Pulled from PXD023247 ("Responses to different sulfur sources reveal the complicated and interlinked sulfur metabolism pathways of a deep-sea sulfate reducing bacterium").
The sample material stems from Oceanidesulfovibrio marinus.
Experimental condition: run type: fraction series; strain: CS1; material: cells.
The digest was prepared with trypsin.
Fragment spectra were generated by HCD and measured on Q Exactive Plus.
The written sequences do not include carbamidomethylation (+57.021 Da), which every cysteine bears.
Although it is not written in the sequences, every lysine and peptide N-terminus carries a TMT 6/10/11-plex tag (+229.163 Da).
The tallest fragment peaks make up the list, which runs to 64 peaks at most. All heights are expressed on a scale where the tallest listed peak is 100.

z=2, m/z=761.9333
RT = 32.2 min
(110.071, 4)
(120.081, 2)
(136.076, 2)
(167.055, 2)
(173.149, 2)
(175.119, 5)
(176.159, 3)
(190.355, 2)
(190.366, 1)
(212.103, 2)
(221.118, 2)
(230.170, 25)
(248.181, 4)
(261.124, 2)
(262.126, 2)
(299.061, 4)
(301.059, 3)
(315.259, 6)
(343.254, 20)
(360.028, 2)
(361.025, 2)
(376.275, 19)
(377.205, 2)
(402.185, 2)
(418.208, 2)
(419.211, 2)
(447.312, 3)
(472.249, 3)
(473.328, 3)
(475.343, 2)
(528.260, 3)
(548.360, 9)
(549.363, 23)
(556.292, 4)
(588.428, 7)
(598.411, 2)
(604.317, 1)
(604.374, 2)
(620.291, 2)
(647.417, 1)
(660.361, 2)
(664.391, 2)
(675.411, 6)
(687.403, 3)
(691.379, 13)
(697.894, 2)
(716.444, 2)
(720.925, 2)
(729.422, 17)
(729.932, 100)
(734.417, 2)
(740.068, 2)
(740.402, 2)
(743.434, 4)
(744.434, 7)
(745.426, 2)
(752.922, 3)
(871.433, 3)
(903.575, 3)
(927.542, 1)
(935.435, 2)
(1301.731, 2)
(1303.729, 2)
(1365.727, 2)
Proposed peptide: M[Oxidation]QDTVDLVK (confidence 0.90)
PTMs: oxidation on M1
Chemical formula: C60[13C]8H117N13[15N]2O21S
Theoretical neutral mass: 1521.8478 Da
Precursor error: +2.8 ppm
Share of listed intensity explained: 47%
Measured neutral mass: 1521.852 Da
Residues the ladder does not order: Q2-D3, T4-D6
Peak identities:
(110.071, 4) none
(120.081, 2) none
(136.076, 2) none
(167.055, 2) none
(173.149, 2) none
(175.119, 5) none
(176.159, 3) none
(190.355, 2) none
(190.366, 1) none
(212.103, 2) none
(221.118, 2) none
(230.170, 25) whole tag
(248.181, 4) none
(261.124, 2) none
(262.126, 2) none
(299.061, 4) none
(301.059, 3) none
(315.259, 6) none
(343.254, 20) none
(360.028, 2) none
(361.025, 2) none
(376.275, 19) y1
(377.205, 2) b1
(402.185, 2) none
(418.208, 2) none
(419.211, 2) none
(447.312, 3) none
(472.249, 3) none
(473.328, 3) none
(475.343, 2) y2
(528.260, 3) none
(548.360, 9) none
(549.363, 23) none
(556.292, 4) b3-64
(588.428, 7) y3
(598.411, 2) none
(604.317, 1) none
(604.374, 2) none
(620.291, 2) b3
(647.417, 1) none
(660.361, 2) none
(664.391, 2) none
(675.411, 6) none
(687.403, 3) none
(691.379, 13) none
(697.894, 2) none
(716.444, 2) none
(720.925, 2) none
(729.422, 17) none
(729.932, 100) p-64^2
(734.417, 2) none
(740.068, 2) none
(740.402, 2) none
(743.434, 4) none
(744.434, 7) none
(745.426, 2) none
(752.922, 3) p-18^2
(871.433, 3) b6-64
(903.575, 3) y6
(927.542, 1) none
(935.435, 2) b6
(1301.731, 2) none
(1303.729, 2) none
(1365.727, 2) none